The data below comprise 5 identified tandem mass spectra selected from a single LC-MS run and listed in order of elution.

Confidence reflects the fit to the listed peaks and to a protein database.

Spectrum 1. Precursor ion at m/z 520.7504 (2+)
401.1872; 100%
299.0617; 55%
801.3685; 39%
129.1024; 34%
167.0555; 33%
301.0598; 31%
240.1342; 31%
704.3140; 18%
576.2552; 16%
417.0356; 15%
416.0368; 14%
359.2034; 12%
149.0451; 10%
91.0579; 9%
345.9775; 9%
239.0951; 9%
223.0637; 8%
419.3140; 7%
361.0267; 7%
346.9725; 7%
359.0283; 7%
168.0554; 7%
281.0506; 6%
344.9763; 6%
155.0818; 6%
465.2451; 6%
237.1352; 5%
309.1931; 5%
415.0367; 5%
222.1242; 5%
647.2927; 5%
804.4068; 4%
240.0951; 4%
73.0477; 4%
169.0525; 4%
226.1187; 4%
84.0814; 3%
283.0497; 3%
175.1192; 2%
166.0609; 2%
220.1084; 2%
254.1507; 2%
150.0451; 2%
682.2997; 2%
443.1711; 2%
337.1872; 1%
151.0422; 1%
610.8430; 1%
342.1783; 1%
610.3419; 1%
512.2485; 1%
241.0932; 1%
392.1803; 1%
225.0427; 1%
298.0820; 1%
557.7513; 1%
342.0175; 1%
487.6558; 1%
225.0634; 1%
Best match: [Gln->pyro-Glu]-QKPGAGC[Carbamidomethyl]PSR
Assignment confidence: 99%
Theoretical neutral mass: 1039.4869 Da
Annotated peaks:
immonium K-17: 84.0814
int PG: 155.0818
y(1): 175.1192
b(2)-18: 222.1242
int PGA: 226.1187
b(2): 240.1342
a(3): 309.1931
b(3): 337.1872
y(3)-17: 342.1783
y(3): 359.2034
y(8)-18^2: 392.1803
y(8)^2: 401.1872
int PGAGC[Carbamidomethyl]: 443.1711
b(5): 465.2451
y(5): 576.2552
y(6): 647.2927
b(7): 682.2997
y(7): 704.3140
y(8): 801.3685

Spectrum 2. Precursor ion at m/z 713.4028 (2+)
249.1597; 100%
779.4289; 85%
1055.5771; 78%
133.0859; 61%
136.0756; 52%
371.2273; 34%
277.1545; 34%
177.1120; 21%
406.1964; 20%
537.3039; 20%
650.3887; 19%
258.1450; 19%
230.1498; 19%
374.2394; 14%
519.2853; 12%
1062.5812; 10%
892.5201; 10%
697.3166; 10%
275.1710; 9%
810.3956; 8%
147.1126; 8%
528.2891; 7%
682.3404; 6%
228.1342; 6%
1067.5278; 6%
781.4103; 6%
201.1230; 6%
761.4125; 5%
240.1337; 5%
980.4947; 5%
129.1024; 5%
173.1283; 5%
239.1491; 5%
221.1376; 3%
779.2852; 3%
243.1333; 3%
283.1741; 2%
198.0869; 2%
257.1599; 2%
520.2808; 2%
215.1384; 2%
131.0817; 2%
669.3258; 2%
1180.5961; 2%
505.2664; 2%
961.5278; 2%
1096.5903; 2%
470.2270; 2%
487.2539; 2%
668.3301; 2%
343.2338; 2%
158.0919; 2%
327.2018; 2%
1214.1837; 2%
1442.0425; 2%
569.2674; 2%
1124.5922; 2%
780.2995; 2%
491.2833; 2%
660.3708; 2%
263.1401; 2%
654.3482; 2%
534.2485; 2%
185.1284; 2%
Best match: LQ[Deamidated]KYIEIYVQK
Assignment confidence: 99%
Theoretical neutral mass: 1424.7915 Da
Annotated peaks:
y(1)-18: 129.1024
immonium Y: 136.0756
y(1): 147.1126
a(2): 215.1384
int VQ: 228.1342
b(2): 243.1333
int YI-28: 249.1597
y(2)-18: 257.1599
y(2)-17: 258.1450
int YV: 263.1401
y(2): 275.1710
int YI: 277.1545
a(3): 343.2338
b(3): 371.2273
y(3): 374.2394
int YIE: 406.1964
int EIYV: 505.2664
y(8)-18^2: 519.2853
y(4)-17: 520.2808
y(8)^2: 528.2891
y(4): 537.3039
y(5): 650.3887
y(6)-18: 761.4125
y(6): 779.4289
y(7): 892.5201
y(8): 1055.5771

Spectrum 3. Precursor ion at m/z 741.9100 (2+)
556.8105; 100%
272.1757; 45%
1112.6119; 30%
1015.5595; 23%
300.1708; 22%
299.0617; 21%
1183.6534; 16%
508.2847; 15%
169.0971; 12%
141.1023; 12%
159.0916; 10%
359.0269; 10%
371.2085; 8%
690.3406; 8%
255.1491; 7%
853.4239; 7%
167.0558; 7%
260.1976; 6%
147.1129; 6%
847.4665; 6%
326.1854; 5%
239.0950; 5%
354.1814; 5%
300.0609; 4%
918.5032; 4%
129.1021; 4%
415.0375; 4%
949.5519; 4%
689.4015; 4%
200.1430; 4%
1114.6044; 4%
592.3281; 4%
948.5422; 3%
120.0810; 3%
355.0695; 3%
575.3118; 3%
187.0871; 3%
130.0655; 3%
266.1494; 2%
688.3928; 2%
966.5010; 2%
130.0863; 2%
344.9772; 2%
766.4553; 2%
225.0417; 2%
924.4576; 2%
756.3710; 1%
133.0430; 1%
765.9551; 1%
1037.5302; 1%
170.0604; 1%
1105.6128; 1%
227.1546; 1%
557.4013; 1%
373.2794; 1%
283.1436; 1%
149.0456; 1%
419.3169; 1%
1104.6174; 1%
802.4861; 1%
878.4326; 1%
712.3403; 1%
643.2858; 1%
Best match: WIAPPAGTGC[Carbamidomethyl]VILK
Assignment confidence: 99%
Theoretical neutral mass: 1481.8065 Da
Annotated peaks:
y(1)-18: 129.1021
y(1)-17: 130.0863
immonium C(cam): 133.0430
int AP-28: 141.1023
y(1): 147.1129
immonium W: 159.0916
int AP: 169.0971
y(2): 260.1976
int APP: 266.1494
a(2): 272.1757
b(2): 300.1708
b(3): 371.2085
y(3): 373.2794
y(10)^2: 508.2847
y(11)^2: 556.8105
y(12)^2: 592.3281
y(6): 689.4015
y(8): 847.4665
y(9): 918.5032
y(10): 1015.5595
y(11): 1112.6119
y(12): 1183.6534

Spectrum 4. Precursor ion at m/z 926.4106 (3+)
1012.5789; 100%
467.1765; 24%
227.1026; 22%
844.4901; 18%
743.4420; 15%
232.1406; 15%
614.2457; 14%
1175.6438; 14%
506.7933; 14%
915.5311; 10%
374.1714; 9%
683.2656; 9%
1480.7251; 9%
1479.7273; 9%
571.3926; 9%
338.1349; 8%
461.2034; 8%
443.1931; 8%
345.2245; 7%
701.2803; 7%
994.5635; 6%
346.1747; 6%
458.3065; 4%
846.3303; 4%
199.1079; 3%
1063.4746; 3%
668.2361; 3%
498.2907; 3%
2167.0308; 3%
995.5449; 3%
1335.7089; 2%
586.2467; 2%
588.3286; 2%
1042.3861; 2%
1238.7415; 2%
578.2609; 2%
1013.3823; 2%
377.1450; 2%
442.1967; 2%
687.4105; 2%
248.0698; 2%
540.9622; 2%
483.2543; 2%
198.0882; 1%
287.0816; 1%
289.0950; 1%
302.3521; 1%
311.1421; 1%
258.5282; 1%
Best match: QEPEFSYGC[Carbamidomethyl]AEGSC[Carbamidomethyl]YPATGDLLIGR
Assignment confidence: 90%
Theoretical neutral mass: 2776.2109 Da
Annotated peaks:
int EP-28: 199.1079
int EP: 227.1026
y(2): 232.1406
int SC[Carbamidomethyl]: 248.0698
int GC[Carbamidomethyl]A: 289.0950
b(3)-17: 338.1349
y(3): 345.2245
int PEF: 374.1714
int PATGD: 442.1967
y(4): 458.3065
int PEFS: 461.2034
b(4)-17: 467.1765
y(10)^2: 506.7933
y(5): 571.3926
y(11)^2: 588.3286
b(5)-17: 614.2457
b(6)-17: 701.2803
y(7): 743.4420
y(8): 844.4901
y(9): 915.5311
y(10)-18: 994.5635
y(10)-17: 995.5449
y(10): 1012.5789
y(11): 1175.6438
y(14): 1479.7273
y(14) isotope: 1480.7251

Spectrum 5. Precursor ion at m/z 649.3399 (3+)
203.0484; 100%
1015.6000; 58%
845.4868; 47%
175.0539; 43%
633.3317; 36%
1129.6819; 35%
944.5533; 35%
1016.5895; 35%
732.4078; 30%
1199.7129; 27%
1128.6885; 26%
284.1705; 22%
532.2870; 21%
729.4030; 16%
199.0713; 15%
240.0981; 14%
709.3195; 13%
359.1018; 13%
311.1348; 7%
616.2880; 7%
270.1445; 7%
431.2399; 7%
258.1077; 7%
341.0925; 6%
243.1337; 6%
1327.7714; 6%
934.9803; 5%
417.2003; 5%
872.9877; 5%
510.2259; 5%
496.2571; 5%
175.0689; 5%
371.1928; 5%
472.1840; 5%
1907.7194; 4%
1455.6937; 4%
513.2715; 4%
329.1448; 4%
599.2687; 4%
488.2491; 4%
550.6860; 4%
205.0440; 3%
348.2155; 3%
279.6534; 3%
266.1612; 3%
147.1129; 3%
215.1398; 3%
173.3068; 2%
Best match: [Acetyl]-C[Carbamidomethyl]SSLEQALAVLVTTFHK
Assignment confidence: 99%
Theoretical neutral mass: 1944.9979 Da
Annotated peaks:
y(1): 147.1129
a(1): 175.0539
b(1): 203.0484
int LE-28: 215.1398
int EQ-18: 240.0981
int LE: 243.1337
int EQ: 258.1077
y(2)-18: 266.1612
y(2): 284.1705
int EQA-18: 311.1348
int EQA: 329.1448
b(3)-18: 359.1018
int LEQ: 371.1928
int SSLE: 417.2003
y(3): 431.2399
b(4)-18: 472.1840
y(4): 532.2870
y(5): 633.3317
y(6): 732.4078
y(7): 845.4868
y(8): 944.5533
y(9): 1015.6000
y(10): 1128.6885
y(10) isotope: 1129.6819
y(11): 1199.7129
y(12): 1327.7714

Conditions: In terms of species, the sample is from Homo sapiens. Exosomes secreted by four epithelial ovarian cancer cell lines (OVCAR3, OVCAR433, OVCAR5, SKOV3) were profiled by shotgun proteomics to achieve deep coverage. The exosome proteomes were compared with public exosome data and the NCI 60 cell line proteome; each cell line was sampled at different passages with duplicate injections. Conditions of this sample: strain: OVCAR3; material: exosomes from cell culture; health: epithelial ovarian cancer; method: Q Exactive LC-MS/MS. Fragmentation mode: HCD.